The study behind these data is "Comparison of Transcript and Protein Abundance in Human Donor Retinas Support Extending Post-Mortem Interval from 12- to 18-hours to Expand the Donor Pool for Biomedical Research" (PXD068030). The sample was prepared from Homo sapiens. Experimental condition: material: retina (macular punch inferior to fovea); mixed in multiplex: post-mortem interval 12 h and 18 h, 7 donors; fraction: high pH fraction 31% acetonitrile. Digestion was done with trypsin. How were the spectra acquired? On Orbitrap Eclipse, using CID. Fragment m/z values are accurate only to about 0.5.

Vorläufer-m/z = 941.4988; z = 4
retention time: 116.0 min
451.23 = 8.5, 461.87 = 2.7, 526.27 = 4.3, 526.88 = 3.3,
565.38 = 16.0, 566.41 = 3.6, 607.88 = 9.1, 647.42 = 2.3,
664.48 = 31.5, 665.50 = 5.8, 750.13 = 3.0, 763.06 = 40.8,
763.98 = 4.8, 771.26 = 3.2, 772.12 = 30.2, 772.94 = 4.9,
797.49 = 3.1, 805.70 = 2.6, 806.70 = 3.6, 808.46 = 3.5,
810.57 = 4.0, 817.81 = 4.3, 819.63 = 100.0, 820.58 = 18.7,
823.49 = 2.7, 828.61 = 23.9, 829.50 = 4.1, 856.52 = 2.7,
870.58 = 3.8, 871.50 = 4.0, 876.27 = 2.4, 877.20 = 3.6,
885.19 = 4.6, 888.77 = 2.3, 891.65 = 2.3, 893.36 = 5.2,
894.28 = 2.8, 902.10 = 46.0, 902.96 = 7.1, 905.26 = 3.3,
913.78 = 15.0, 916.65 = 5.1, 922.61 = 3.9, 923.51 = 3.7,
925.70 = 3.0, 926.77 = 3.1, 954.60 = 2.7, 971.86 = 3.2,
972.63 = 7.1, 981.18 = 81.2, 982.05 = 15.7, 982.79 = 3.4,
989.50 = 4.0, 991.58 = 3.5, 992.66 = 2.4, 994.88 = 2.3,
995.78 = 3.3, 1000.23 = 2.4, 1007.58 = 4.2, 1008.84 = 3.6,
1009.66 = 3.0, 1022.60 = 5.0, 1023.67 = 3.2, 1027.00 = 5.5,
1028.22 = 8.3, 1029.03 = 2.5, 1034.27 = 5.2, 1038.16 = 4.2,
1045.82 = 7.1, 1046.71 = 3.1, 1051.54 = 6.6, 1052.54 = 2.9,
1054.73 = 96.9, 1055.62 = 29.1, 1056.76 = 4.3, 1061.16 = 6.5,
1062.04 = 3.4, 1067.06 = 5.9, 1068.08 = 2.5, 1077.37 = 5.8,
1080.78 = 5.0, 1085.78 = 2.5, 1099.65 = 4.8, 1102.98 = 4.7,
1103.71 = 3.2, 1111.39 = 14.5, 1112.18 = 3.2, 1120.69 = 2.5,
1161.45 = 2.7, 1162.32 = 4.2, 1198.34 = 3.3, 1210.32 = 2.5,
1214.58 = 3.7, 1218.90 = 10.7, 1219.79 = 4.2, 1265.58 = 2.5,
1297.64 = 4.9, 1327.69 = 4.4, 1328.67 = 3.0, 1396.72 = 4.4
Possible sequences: {"(+304.21)-ADFNAVEYINTLFPTEQSLANIDEVVNK(+304.21)": "99%"}
Modifications: a TMTpro tag on the N-terminus and a TMTpro tag on K28 | Monoisotopic mass: 3761.9649 Da | Mass error: +0.3 ppm | Explained intensity: 45% | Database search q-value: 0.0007 | Protein match: Vacuolar protein sorting-associated protein 53 homolog (VPS53, Q5VIR6) | Residues: 40-67 | Observed mass: 3761.966 Da
Explained peaks:
451.23  y1
565.38  y2
566.41  y2 M+1
607.88  b8(2+)
664.48  y3
665.50  y3 M+1
772.12  b11(2+)
823.49  b5
828.61  b12(2+)
902.10  b13(2+)
981.18  y15(2+)
1007.58  y6
1051.54  b7
1052.54  b7 M+1
1054.73  y16(2+)
1111.39  y17(2+)
1120.69  y7
1214.58  b8
1218.90  y19(2+)
1327.69  b9
1328.67  b9 M+1